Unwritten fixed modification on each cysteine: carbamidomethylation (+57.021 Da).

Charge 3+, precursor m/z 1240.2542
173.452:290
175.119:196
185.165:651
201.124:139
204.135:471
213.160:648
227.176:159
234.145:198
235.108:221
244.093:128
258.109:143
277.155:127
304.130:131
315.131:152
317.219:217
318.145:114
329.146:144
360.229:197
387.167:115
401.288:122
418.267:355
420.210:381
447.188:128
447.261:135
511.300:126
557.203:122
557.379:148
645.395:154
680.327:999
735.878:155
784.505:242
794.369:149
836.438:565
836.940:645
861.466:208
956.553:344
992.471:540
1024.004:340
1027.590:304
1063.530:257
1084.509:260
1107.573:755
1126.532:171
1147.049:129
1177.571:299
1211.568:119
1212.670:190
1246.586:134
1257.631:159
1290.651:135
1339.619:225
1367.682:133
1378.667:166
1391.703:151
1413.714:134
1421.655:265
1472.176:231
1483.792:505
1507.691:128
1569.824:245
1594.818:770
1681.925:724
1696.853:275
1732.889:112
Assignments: 680.327: y6 | 185.165: a2 | 213.160: b2 | 992.471: y9 | 420.210: y4 | 1024.004: y18++ | 1339.619: y24++ | 234.145: y2 | 360.229: b3 | 1378.667: y12 | 315.131: int. AEN | 794.369: y7 | 258.109: int. GEA | 447.261: b4 | 1246.586: y22++ | 447.188: int. PYGE | 318.145: int. PYG
Suggested sequence: IVFSSTAATYGEAENMPILETDRTEPTNPYGESK
How sure: probable
Mods: none; Chemical formula: C161H248N40O59S; Calculated monoisotopic mass: 3717.7356 Da; Share of listed intensity explained: 31%; Backbone bonds with an ion: 12 of 33; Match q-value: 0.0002; Protein match: UDP-glucose 4-epimerase (galE, D5RCY1); Protein's organism: Fusobacterium nucleatum; Observed mass: 3717.741 Da; Stretches of unproven order: I1-V2, S5-Y10, G11-E12, A13-M16, P17-D22, R23-E25, P26-T27, P29-Y30, G31-E32, S33-K34

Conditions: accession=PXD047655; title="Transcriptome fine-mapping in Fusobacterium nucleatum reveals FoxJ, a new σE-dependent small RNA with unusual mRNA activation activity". Sample from Fusobacterium nucleatum subsp. nucleatum ATCC 23726. Sample conditions: strain: ATCC 23726; material: cells; genome: NZ_CP028109.1. Proteins were subjected to digestion with trypsin. Precursors were fragmented using HCD; instrument: Orbitrap Fusion.